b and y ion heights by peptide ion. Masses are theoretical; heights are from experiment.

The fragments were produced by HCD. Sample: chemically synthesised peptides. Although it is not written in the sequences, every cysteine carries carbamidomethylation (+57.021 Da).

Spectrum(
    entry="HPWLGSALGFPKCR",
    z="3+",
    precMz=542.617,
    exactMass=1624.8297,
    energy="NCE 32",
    peaks=[
    (175.12, 8, "y_1+"),
    (235.12, 37, "b_2+"),
    (280.65, 48, "y_4++"),
    (335.15, 6, "y_2+"),
    (354.19, 11, "y_5++"),
    (382.70, 9, "y_6++"),
    (421.20, 1, "b_3+"),
    (439.24, 7, "y_7++"),
    (463.24, 12, "y_3+"),
    (474.76, 2, "y_8++"),
    (518.27, 2, "y_9++"),
    (546.78, 13, "y_10++"),
    (560.30, 100, "y_4+"),
    (591.30, 1, "b_5+"),
    (603.33, 23, "y_11++"),
    (678.34, 5, "b_6+"),
    (696.37, 18, "y_12++"),
    (707.37, 15, "y_5+"),
    (744.89, 17, "y_13++"),
    (749.37, 22, "b_7+"),
    (764.39, 61, "y_6+"),
    (862.46, 2, "b_8+"),
    (877.47, 12, "y_7+"),
    (919.48, 17, "b_9+"),
    (948.51, 5, "y_8+"),
    (1035.54, 2, "y_9+"),
    (1066.55, 2, "b_10+"),
    (1092.56, 19, "y_10+"),
    (1205.65, 11, "y_11+")
]
)

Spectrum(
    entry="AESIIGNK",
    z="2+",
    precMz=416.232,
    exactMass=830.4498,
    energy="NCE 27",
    peaks=[
    (147.11, 10, "y_1+"),
    (201.09, 41, "b_2+"),
    (216.13, 1, "y_4++"),
    (261.16, 6, "y_2+"),
    (272.68, 1, "y_5++"),
    (288.12, 9, "b_3+"),
    (316.19, 1, "y_6++"),
    (318.18, 30, "y_3+"),
    (401.20, 3, "b_4+"),
    (431.26, 38, "y_4+"),
    (544.35, 13, "y_5+"),
    (631.38, 100, "y_6+"),
    (760.42, 8, "y_7+")
]
)

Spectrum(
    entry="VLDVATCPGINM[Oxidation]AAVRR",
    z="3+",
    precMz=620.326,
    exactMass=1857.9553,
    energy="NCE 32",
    peaks=[
    (175.12, 15, "y_1+"),
    (213.16, 25, "b_2+"),
    (328.19, 38, "b_3+"),
    (427.26, 3, "b_4+"),
    (473.77, 1, "y_8++"),
    (498.29, 2, "b_5+"),
    (502.28, 2, "y_9++"),
    (550.80, 19, "y_10++"),
    (630.82, 10, "y_11++"),
    (681.34, 37, "y_12++"),
    (716.86, 62, "y_13++"),
    (759.37, 2, "b_7+"),
    (766.40, 38, "y_14++"),
    (823.91, 100, "y_15++"),
    (833.44, 2, "y_7+"),
    (880.45, 14, "y_16++"),
    (1100.60, 11, "y_10+")
]
)

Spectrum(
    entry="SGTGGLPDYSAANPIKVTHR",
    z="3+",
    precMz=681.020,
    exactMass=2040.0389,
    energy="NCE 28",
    peaks=[
    (145.06, 1, "b_2+"),
    (175.12, 3, "y_1+"),
    (246.11, 3, "b_3+"),
    (303.13, 1, "b_4+"),
    (312.18, 1, "y_2+"),
    (360.15, 3, "b_5+"),
    (413.23, 3, "y_3+"),
    (425.77, 2, "y_7++"),
    (473.24, 5, "b_6+"),
    (482.79, 1, "y_8++"),
    (512.29, 2, "y_4+"),
    (553.83, 1, "y_10++"),
    (597.34, 3, "y_11++"),
    (640.39, 2, "y_5+"),
    (678.87, 7, "y_12++"),
    (736.39, 3, "y_13++"),
    (784.91, 100, "y_14++"),
    (841.45, 5, "y_15++"),
    (850.53, 6, "y_7+"),
    (869.97, 6, "y_16++"),
    (898.48, 11, "y_17++"),
    (949.00, 1, "y_18++"),
    (964.57, 2, "y_8+"),
    (1106.64, 1, "y_10+"),
    (1193.67, 1, "y_11+")
]
)

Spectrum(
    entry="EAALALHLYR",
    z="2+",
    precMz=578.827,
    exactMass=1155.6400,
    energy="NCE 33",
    peaks=[
    (175.12, 100, "y_1+"),
    (201.09, 57, "b_2+"),
    (272.12, 80, "b_3+"),
    (338.18, 39, "y_2+"),
    (351.21, 25, "y_5++"),
    (385.21, 13, "b_4+"),
    (386.73, 25, "y_6++"),
    (443.27, 28, "y_7++"),
    (451.27, 42, "y_3+"),
    (456.25, 17, "b_5+"),
    (478.79, 47, "y_8++"),
    (514.31, 35, "y_9++"),
    (588.33, 92, "y_4+"),
    (701.41, 77, "y_5+"),
    (772.45, 100, "y_6+"),
    (885.53, 44, "y_7+"),
    (956.57, 32, "y_8+")
]
)

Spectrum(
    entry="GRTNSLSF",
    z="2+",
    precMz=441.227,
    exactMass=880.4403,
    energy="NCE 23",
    peaks=[
    (166.09, 86, "y_1+"),
    (214.13, 2, "b_2+"),
    (253.12, 85, "y_2+"),
    (258.63, 2, "b_5++"),
    (315.17, 4, "b_6++"),
    (315.18, 4, "b_3+"),
    (358.69, 13, "b_7++"),
    (366.20, 1, "y_3+"),
    (412.72, 1, "y_7++"),
    (429.22, 6, "b_4+"),
    (516.25, 28, "b_5+"),
    (629.34, 100, "b_6+"),
    (668.33, 1, "y_6+"),
    (716.37, 72, "b_7+")
]
)

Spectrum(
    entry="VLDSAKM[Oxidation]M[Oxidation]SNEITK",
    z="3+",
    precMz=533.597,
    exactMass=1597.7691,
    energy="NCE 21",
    peaks=[
    (147.11, 1, "y_1+"),
    (213.16, 18, "b_2+"),
    (248.16, 1, "y_2+"),
    (328.19, 2, "b_3+"),
    (361.24, 1, "y_3+"),
    (415.22, 1, "b_4+"),
    (486.26, 1, "b_5+"),
    (493.22, 1, "y_8++"),
    (498.23, 1, "b_9++"),
    (557.27, 1, "y_9++"),
    (592.79, 3, "y_10++"),
    (619.77, 1, "b_11++"),
    (636.30, 9, "y_11++"),
    (676.32, 1, "b_12++"),
    (691.36, 1, "y_6+"),
    (693.82, 100, "y_12++"),
    (750.36, 17, "y_13++"),
    (838.40, 1, "y_7+"),
    (985.43, 1, "y_8+")
]
)

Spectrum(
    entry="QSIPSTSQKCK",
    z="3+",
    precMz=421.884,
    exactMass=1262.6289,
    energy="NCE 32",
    peaks=[
    (147.11, 9, "y_1+"),
    (216.10, 8, "b_2+"),
    (307.14, 28, "y_2+"),
    (325.67, 8, "y_5++"),
    (329.18, 4, "b_3+"),
    (376.19, 9, "y_6++"),
    (419.71, 23, "y_7++"),
    (435.24, 16, "y_3+"),
    (468.23, 100, "y_8++"),
    (524.78, 3, "y_9++"),
    (563.30, 7, "y_4+"),
    (568.29, 3, "y_10++"),
    (650.33, 25, "y_5+"),
    (751.38, 26, "y_6+"),
    (838.41, 30, "y_7+"),
    (935.46, 12, "y_8+"),
    (957.50, 2, "b_9+")
]
)

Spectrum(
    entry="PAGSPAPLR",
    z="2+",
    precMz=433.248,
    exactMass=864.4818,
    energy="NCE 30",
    peaks=[
    (169.10, 42, "b_2+"),
    (175.12, 13, "y_1+"),
    (226.12, 26, "b_3+"),
    (277.18, 5, "y_5++"),
    (313.15, 29, "b_4+"),
    (385.26, 5, "y_3+"),
    (553.35, 87, "y_5+"),
    (640.38, 15, "y_6+"),
    (697.40, 100, "y_7+"),
    (768.44, 90, "y_8+")
]
)

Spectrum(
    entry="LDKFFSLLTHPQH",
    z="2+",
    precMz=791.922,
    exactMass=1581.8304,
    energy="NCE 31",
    peaks=[
    (156.08, 63, "y_1+"),
    (229.12, 5, "b_2+"),
    (284.14, 7, "y_2+"),
    (357.21, 23, "b_3+"),
    (381.19, 100, "y_3+"),
    (423.24, 3, "y_7++"),
    (426.24, 2, "b_7++"),
    (504.28, 58, "b_4+"),
    (518.25, 16, "y_4+"),
    (540.29, 2, "y_9++"),
    (613.82, 2, "y_10++"),
    (619.29, 26, "y_5+"),
    (651.35, 16, "b_5+"),
    (677.87, 22, "y_11++"),
    (714.39, 5, "b_12++"),
    (732.38, 27, "y_6+"),
    (735.38, 8, "y_12++"),
    (738.38, 6, "b_6+"),
    (845.46, 21, "y_7+"),
    (851.47, 7, "b_7+"),
    (932.49, 46, "y_8+"),
    (964.55, 4, "b_8+"),
    (1065.60, 3, "b_9+"),
    (1079.56, 57, "y_9+"),
    (1202.66, 16, "b_10+"),
    (1226.63, 35, "y_10+"),
    (1354.73, 2, "y_11+"),
    (1427.77, 5, "b_12+")
]
)

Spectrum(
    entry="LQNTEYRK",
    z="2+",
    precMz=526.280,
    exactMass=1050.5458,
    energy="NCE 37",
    peaks=[
    (147.11, 6, "y_1+"),
    (242.15, 30, "b_2+"),
    (466.28, 23, "y_3+"),
    (696.37, 28, "y_5+"),
    (810.41, 100, "y_6+")
]
)

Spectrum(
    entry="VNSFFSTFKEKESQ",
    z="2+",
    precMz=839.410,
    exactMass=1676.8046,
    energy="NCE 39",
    peaks=[
    (147.08, 41, "y_1+"),
    (214.12, 100, "b_2+"),
    (234.11, 27, "y_2+"),
    (301.15, 56, "b_3+"),
    (363.15, 2, "y_3+"),
    (448.22, 4, "b_4+"),
    (448.23, 4, "y_7++"),
    (491.25, 36, "y_4+"),
    (542.27, 3, "y_9++"),
    (594.29, 3, "b_10++"),
    (620.29, 19, "y_5+"),
    (748.38, 20, "y_6+"),
    (895.45, 9, "y_7+"),
    (996.50, 5, "y_8+"),
    (1083.53, 12, "y_9+"),
    (1230.60, 7, "y_10+"),
    (1377.67, 2, "y_11+"),
    (1464.70, 2, "y_12+")
]
)